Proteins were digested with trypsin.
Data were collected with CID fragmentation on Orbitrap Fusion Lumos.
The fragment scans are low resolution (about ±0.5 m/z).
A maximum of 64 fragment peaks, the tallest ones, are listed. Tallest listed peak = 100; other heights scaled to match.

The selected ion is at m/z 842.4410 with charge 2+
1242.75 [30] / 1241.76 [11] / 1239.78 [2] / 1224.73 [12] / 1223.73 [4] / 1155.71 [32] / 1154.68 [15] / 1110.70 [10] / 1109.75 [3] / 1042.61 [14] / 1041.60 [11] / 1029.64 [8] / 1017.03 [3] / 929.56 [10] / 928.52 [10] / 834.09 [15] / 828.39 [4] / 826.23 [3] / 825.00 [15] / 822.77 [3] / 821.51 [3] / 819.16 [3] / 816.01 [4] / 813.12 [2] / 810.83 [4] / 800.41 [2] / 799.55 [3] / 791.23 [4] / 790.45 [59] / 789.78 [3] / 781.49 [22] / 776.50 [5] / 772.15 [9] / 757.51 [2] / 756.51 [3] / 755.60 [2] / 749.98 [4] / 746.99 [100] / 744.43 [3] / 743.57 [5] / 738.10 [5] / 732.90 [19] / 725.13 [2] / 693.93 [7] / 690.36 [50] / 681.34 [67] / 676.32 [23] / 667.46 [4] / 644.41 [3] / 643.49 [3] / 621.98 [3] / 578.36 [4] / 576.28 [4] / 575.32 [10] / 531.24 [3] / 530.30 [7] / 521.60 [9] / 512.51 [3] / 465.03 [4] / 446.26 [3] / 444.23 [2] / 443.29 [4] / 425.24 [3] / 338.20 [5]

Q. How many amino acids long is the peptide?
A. 14 residues in total.

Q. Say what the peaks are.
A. y4-H2O 425.24, y4 443.29, b2 446.26, y5 530.30, y5 isotope 531.24, b3 575.32, b3 isotope 576.28, y6 643.49, b11++ 690.36, b5 743.57, b5 isotope 744.43, y7 756.51, b6 800.41, b7 928.52, b8 1041.60, y11 1109.75, b9 1154.68, b10-H2O 1223.73, b10-NH3 1224.73, b10 1241.76

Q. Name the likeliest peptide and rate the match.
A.
1. (+229.16)-SEEPAGQILSHLSS [very high, 99%]

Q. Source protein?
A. Serine/arginine repetitive matrix protein 2 (SRRM2, Q9UQ35), residues 1245 to 1258.